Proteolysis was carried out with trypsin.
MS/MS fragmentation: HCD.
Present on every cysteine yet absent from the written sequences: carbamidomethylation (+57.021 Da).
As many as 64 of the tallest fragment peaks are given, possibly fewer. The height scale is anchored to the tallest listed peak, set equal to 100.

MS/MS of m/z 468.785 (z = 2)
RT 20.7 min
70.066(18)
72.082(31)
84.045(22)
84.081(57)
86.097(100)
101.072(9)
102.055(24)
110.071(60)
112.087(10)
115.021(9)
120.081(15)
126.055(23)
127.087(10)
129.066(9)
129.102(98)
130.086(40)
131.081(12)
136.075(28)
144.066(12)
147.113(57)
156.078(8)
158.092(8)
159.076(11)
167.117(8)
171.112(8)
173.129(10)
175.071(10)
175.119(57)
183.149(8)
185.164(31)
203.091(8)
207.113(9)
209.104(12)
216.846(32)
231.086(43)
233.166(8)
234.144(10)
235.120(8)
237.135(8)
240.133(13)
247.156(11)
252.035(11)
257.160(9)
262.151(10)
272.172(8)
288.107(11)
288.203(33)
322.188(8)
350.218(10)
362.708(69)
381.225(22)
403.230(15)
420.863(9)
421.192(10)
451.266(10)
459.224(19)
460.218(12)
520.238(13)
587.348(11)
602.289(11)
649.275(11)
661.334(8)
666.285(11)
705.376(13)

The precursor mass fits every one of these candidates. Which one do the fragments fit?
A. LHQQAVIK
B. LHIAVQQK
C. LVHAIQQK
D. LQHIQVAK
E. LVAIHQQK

C (LVHAIQQK). The b and y ions that match come to 1 for A, 2 for B, 5 for C, 1 for D and 3 for E.

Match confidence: 0.90
Peak identities:
  72.08 immonium V
  84.05 immonium Q-NH3
  84.08 immonium K-NH3
  86.10 immonium L/I
  101.07 immonium Q
  110.07 immonium H
  129.10 y1-H2O
  130.09 y1-NH3
  147.11 y1
  185.16 a2
  257.16 y2-H2O
  322.19 internal-HAI
  350.22 b3
  362.71 y6++
  403.23 y3
  587.35 y5